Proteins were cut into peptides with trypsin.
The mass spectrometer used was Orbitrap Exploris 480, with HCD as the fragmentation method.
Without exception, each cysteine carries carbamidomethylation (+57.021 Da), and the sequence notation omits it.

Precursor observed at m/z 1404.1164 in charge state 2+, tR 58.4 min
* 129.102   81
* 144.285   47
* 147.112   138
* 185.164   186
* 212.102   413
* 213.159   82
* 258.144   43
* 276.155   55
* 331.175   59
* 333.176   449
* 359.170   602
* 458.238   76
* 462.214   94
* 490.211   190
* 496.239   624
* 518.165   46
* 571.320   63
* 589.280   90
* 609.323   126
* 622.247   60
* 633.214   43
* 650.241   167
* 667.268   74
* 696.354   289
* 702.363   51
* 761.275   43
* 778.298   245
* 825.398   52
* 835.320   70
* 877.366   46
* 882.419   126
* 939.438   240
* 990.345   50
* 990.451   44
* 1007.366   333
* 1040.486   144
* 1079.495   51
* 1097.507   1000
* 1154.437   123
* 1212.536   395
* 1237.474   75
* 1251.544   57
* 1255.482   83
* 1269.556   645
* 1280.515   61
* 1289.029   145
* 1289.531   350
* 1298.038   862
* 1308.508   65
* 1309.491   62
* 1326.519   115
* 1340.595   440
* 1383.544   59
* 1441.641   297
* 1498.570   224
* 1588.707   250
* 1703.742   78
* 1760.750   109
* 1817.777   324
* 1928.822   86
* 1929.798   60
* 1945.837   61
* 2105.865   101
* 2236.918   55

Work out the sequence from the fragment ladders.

With m/z 1404.1164 and charge 2+, the precursor has a neutral mass of 2806.218 Da.

y series | from C-terminus | start H2O + H+ (19.018):
y1 147.112: +128.094 = K
y2 276.155: +129.043 = E
y3 333.176: +57.021 = G
y4 496.239: +163.063 = Y
y5 609.323: +113.084 = L/I
y6 696.354: +87.031 = S
y7 825.398: +129.044 = E
y8 882.419: +57.021 = G
y9 939.438: +57.019 = G
y10 1040.486: +101.048 = T
y11 1097.507: +57.021 = G
y12 1212.536: +115.029 = a mass that would fit D
y13 1269.556: +57.020 = G
y14 1340.595: +71.039 = A
y15 1441.641: +101.046 = T
y16 1588.707: +147.066 = F
y17 1703.742: +115.035 = D
y18 1760.750: +57.008 = G
y19 1817.777: +57.027 = G
y20 1945.837: +128.060 = Q
y21 2105.865: +160.028 = C(+57.02)
y22 2236.918: +131.053 = M
Last y ion to MH+: 570.31 = a gap (residues unknown)

Series: b; read from: N-terminus; start: a proton (1.007):
b2 213.159: +212.152 = a gap that fits L/I + V (order open)
b(n) 571.320: +358.161 = a gap (residues unknown)
b(n) 702.363: +131.043 = M
b(n) 990.451: +288.088 = a gap that fits C(+57.02) + Q (order open)

Result: [gap 212.152][gap 358.161]MCQGGDFTAG[gap 115.029]GTGGESLYGEK, incomplete where a mass is shown. Each L may be isoleucine.

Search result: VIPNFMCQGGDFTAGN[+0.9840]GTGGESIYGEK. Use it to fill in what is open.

VI weighs 212.152, for the gap of 212.152.
PNF weighs 358.164, for the gap of 358.161.
N[+0.9840] weighs 115.027, for the gap of 115.029.
The whole peptide comes to 2806.221 Da, against 2806.218 measured.

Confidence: confident, 99%
Assigned peaks: 129.102 is y1-H2O, 147.112 is y1, 185.164 is a2, 212.102 is internal PN, 213.159 is b2, 258.144 is y2-H2O, 276.155 is y2, 333.176 is y3, 359.170 is internal PNF, 490.211 is internal PNFM, 496.239 is y4, 571.320 is b5, 609.323 is y5, 650.241 is internal PNFMC, 696.354 is y6, 702.363 is b6, 778.298 is internal PNFMCQ, 825.398 is y7, 882.419 is y8, 939.438 is y9, 990.451 is b8, 1040.486 is y10, 1079.495 is y11-H2O, 1097.507 is y11, 1212.536 is y12, 1251.544 is y13-H2O, 1269.556 is y13, 1289.029 is y25-H2O++, 1289.531 is y25-NH3++, 1298.038 is y25++, 1340.595 is y14, 1441.641 is y15, 1588.707 is y16, 1703.742 is y17, 1760.750 is y18, 1817.777 is y19, 1928.822 is y20-NH3, 1945.837 is y20, 2105.865 is y21, 2236.918 is y22